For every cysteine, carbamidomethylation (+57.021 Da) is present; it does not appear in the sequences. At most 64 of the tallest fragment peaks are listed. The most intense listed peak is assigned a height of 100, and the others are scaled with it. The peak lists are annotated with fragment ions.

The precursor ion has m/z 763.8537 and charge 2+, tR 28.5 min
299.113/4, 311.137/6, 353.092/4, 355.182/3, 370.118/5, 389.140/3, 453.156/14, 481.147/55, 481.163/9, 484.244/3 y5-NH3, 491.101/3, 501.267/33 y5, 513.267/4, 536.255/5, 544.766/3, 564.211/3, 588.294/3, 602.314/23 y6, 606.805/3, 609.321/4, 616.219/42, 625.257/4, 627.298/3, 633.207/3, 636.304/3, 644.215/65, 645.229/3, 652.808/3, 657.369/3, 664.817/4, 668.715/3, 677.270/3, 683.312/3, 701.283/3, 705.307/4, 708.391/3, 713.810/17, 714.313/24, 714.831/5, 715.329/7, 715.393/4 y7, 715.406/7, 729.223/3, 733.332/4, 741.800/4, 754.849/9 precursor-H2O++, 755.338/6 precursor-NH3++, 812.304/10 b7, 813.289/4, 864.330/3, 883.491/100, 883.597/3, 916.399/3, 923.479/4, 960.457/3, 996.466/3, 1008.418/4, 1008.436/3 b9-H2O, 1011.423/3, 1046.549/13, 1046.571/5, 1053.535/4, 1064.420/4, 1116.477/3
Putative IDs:
* HEEEATDITPAADK [0.60]
* none of these [0.40]
Measured neutral mass: 1525.693 Da

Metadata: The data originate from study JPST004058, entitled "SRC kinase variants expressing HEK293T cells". Derived from Homo sapiens. Conditions of this sample: strain: HEK293T; material: cell lysate; extract: TiO2 phosphopeptide enrichment. Proteins were digested with trypsin.